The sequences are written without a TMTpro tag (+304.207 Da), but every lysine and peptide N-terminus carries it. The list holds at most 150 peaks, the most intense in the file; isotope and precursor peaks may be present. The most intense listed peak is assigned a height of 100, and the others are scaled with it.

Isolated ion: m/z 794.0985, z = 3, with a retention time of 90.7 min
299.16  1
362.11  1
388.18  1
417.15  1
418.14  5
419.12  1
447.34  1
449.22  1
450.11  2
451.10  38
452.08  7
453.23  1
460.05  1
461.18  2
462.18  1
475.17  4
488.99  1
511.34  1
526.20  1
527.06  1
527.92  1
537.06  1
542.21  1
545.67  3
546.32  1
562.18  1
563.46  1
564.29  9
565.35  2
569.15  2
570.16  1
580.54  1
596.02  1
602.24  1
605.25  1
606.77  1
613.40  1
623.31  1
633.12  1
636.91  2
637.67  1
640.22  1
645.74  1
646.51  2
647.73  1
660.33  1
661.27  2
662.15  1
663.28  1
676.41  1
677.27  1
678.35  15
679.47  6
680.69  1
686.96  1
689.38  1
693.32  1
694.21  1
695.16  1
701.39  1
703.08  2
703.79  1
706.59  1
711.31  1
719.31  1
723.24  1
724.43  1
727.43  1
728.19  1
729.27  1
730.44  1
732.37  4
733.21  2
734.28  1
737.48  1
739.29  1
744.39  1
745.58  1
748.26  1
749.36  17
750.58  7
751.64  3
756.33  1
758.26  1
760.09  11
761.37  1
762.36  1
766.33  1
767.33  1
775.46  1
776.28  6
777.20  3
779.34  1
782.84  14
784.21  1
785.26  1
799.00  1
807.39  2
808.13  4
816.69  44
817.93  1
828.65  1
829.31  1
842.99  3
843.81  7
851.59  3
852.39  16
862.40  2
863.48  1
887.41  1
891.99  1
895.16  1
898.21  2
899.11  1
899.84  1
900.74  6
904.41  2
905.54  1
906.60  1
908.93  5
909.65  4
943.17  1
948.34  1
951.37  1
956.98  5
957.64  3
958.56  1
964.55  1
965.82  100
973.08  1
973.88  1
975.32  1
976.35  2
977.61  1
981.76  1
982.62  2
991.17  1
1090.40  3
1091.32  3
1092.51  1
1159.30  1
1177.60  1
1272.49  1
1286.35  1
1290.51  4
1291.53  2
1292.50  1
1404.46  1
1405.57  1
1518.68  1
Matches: {"LC[+47.9847]PTHADSLNNLANIK": "fairly high, 90%"}
PTMs: trioxidation on C2 | Elemental formula: C89[13C]14H172N24[15N]4O33S | Calculated monoisotopic mass: 2379.2713 Da | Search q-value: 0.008 | Protein match: UDP-N-acetylglucosamine--peptide N-acetylglucosaminyltransferase 110 kDa subunit (OGT, O15294) | Species: Homo sapiens | Residues whose order the peaks leave open: C2-D7, S8-L9
Peak annotations: [(418.14, "b1"), (419.12, "b1 isotope"), (451.10, "y1"), (452.08, "y1 isotope"), (564.29, "y2"), (565.35, "y2 isotope"), (661.27, "y3-NH3"), (662.15, "y3-NH3 isotope"), (678.35, "y3"), (679.47, "y3 isotope"), (732.37, "y4-NH3"), (733.21, "y4-NH3 isotope"), (749.36, "y4"), (760.09, "b11²⁺"), (816.69, "b12²⁺"), (842.99, "b13-H2O²⁺"), (852.39, "b13²⁺"), (908.93, "b14²⁺"), (965.82, "b15²⁺"), (1090.40, "b7"), (1091.32, "b7 isotope"), (1290.51, "b9"), (1291.53, "b9 isotope")]

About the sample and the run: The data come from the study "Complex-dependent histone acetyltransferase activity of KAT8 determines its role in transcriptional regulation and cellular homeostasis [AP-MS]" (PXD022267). Sample origin: Homo sapiens. Sample details: strain: THP-1; material: cells, anti-FLAG immunoprecipitate; treatment: anti-FLAG pull-down; mixed bait: parental, FLAG-KANSL2, FLAG-KANSL3, FLAG-KAT8. Digestion of the proteins employed trypsin. Fragmentation by CID; spectra measured on Orbitrap Fusion Lumos. Low-resolution MS/MS; allow 0.5 m/z on fragment masses.